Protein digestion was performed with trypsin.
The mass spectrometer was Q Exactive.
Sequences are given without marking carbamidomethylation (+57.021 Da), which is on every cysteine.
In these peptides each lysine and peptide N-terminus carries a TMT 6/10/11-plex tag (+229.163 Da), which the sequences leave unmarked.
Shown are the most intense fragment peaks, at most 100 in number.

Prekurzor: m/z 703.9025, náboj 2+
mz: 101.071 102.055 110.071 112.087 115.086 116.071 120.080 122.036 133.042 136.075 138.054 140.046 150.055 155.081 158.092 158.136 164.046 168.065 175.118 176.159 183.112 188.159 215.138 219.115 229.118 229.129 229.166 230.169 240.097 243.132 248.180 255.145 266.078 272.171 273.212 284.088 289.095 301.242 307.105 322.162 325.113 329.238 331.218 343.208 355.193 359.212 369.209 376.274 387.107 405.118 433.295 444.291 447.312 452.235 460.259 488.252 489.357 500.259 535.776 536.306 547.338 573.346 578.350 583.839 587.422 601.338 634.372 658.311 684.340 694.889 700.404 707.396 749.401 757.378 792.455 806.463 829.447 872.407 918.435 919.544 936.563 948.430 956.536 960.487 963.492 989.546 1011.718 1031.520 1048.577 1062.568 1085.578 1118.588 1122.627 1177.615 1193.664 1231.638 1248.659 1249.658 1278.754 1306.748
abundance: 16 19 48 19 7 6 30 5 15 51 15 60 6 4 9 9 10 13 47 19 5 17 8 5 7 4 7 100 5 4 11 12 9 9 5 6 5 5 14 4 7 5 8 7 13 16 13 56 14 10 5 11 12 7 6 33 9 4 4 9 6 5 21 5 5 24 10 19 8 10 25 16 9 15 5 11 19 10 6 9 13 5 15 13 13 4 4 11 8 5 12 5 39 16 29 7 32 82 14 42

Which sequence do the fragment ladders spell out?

With a charge of 2+, the precursor at m/z 703.9025 amounts to 1405.790 Da as a neutral molecule.

y ladder, read from the C-terminal end, beginning with water plus a proton (19.018):
y1 376.274: +357.256 = K(+229.16)
y2 447.312: +71.038 = A
y3 578.350: +131.038 = M
y4 707.396: +129.046 = a mass that would fit E
y5 806.463: +99.067 = V
y6 919.544: +113.081 = L/I
y7 1048.577: +129.033 = E
How far from the last y ion to MH+? 358.22 = E with the terminal +229.16

The b series goes from the N-terminus, and its starting value is a proton (1.007):
b1 359.212: +358.205 = E with the terminal +229.16
b2 488.252: +129.040 = E
b3 601.338: +113.086 = L/I
b4 700.404: +99.066 = V
b5 829.447: +129.043 = a mass that would fit E
b6 960.487: +131.040 = M
b7 1031.520: +71.033 = A
Last b -> MH+ - H2O (whole peptide): 357.27 = K(+229.16)

The steps fix EELV<129.043>MAK, where a mass stands for residues that they leave open. Each L may be isoleucine.

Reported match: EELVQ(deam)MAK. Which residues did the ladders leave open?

Gap 129.043 -> Q(deam) (129.043)
Total: 1405.789 Da calculated, 1405.790 Da from the precursor.

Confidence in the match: 99%
Peaks accounted for: 102.055 = imm. E, 230.169 = tag ion, 331.218 = a1, 359.212 = b1, 376.274 = y1, 447.312 = y2, 460.259 = a2, 488.252 = b2, 573.346 = a3, 578.350 = y3, 601.338 = b3, 694.889 = p-H2O(2+), 700.404 = b4, 707.396 = y4, 806.463 = y5, 829.447 = b5, 919.544 = y6, 960.487 = b6, 1031.520 = b7, 1048.577 = y7